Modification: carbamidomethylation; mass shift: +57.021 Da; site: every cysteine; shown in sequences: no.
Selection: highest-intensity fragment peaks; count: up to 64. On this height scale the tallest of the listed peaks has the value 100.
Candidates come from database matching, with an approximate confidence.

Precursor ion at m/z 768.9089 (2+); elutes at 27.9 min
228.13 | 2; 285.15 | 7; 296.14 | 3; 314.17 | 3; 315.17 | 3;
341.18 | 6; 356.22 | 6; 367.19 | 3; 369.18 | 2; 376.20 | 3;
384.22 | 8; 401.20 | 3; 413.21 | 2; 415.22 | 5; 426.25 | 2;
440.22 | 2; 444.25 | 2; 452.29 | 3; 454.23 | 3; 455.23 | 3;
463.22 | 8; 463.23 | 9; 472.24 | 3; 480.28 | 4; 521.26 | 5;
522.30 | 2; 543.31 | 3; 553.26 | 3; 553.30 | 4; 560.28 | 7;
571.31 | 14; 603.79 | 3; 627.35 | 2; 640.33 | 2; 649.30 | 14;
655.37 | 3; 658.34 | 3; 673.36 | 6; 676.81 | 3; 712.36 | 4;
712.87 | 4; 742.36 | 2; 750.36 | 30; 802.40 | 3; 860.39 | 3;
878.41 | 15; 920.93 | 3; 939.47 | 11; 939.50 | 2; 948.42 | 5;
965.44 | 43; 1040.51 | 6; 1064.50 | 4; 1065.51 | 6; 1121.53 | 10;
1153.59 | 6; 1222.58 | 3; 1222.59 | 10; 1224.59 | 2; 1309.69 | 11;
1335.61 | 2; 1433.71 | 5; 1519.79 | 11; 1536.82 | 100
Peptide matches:
1) INGVLTHELEQQR, probability 99%
Explained intensity: 37% | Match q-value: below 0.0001 | Measured neutral mass: 1535.803 Da
Assignments: b3 (285.15), b4-NH3 (367.19), b4 (384.22), b5-NH3 (480.28), y4 (560.28), y5 (673.36), y12^2 (712.36), y6 (802.40), y7 (939.47), y8 (1040.51), y9 (1153.59), y11 (1309.69), p (1536.82)
Further peaks fit a co-eluting peptide: ALETGVSQTWSNSR (2+, m/z 768.38): y3 (376.20), b4 (415.22), b5 (472.24), b6 (571.31), y5 (649.30), b7 (658.34), y7 (878.41), y8 (965.44), y10 (1121.53), y11 (1222.58)

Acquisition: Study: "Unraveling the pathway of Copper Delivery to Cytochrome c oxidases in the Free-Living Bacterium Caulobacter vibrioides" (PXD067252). Taxonomy: Caulobacter vibrioides NA1000. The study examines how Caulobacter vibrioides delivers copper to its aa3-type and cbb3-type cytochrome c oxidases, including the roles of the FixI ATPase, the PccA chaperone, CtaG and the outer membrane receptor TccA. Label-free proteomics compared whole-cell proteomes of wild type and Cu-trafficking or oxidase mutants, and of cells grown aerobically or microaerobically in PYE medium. Sample details: strain: NA1000; material: whole cells. Digest: trypsin. Spectra from timsTOF Pro.